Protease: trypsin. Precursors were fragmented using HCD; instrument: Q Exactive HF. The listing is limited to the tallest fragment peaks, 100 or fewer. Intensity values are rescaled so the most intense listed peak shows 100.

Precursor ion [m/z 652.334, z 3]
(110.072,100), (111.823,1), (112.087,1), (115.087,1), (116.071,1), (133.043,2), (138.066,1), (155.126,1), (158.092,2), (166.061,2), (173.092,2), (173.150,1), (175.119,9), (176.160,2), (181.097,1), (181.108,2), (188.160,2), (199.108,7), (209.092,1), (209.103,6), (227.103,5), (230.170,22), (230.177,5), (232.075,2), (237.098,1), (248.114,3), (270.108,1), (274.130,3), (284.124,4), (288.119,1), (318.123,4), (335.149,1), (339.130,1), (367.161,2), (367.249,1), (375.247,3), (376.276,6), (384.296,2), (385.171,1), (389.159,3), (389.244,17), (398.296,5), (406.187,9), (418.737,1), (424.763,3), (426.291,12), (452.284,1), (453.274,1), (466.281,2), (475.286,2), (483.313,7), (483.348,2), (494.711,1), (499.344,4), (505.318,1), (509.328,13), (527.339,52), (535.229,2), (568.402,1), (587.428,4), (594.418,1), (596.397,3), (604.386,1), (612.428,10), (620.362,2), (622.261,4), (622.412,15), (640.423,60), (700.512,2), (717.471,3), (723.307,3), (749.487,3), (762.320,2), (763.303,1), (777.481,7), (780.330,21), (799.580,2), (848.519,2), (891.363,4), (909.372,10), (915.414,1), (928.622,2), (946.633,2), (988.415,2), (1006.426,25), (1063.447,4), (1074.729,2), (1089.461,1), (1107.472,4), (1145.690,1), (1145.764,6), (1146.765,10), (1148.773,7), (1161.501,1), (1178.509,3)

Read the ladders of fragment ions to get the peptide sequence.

The precursor ion at m/z 652.334 carries charge 3+, so its neutral mass is 1953.980 Da.

We read the y series from the C-terminus, starting from water plus a proton (19.018):
y1 175.119: +156.101 = R
y2 335.149: +160.030 = C(+57.02)
y3 406.187: +71.038 = A
y4 535.229: +129.042 = E
y5 622.261: +87.032 = S
y6 723.307: +101.046 = T
y7 780.330: +57.023 = G
y8 909.372: +129.042 = E
y9 1006.426: +97.054 = P
y10 1107.472: +101.046 = T
y11 1178.509: +71.037 = A
Gap between the last y ion and the whole peptide (MH+): 776.48 = a gap, not read here

b-ion ladder, read starting at the N-terminus, from a single proton (1.007):
b2 426.291: +425.284 = tentatively P + V, after taking off the terminal +229.16, order unknown
b3 527.339: +101.048 = T
b4 640.423: +113.084 = L/I
b5 777.481: +137.058 = H
b6 848.519: +71.038 = A

These singly charged ions give only part of the sequence: <gap 425.284>TLHATPEGTSEAC[+57.0215]R. Mass does not tell L from I, so L stands for either.

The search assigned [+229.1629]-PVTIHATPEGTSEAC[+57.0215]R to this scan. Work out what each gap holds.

425.284: [+229.1629]-PV, 425.284 by calculation
Its calculated mass is 1953.978 Da, and the precursor gives 1953.980.

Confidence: near certain
Ions assigned: 110.07 imm H, 640.42 b4, 527.34 b3, 1006.43 y9, 230.17 whole tag, 780.33 y7, 389.24 b5 2+, 622.41 b4-H2O, 509.33 b3-H2O, 426.29 b2, 612.43 a4, 909.37 y8, 175.12 y1, 406.19 y3, 777.48 b5, 199.11 int TP, 209.10 int HA, 227.10 int PE, 398.30 a2, 318.12 y2-NH3, 284.12 int PEG, 499.34 a3, 1107.47 y10, 622.26 y5, 891.36 y8-H2O, 424.76 b6 2+, 749.49 a5, 1178.51 y11, 723.31 y6, 389.16 y3-NH3, 762.32 y7-H2O, 232.08 int AC[+57.0215], 158.09 y1-NH3, 535.23 y4, 988.42 y9-H2O, 848.52 b6, 466.28 b7-H2O 2+, 475.29 b7 2+, 173.09 int AT, 181.11 int HA-CO, 133.04 imm C(cam), 763.30 y7-NH3, 112.09 imm R-NH3, 209.09 int PE-H2O, 181.10 int TP-H2O, 335.15 y2, 270.11 int EGT-H2O, 1089.46 y10-H2O, 494.71 y9-H2O 2+, 288.12 int EGT, 385.17 int TPEG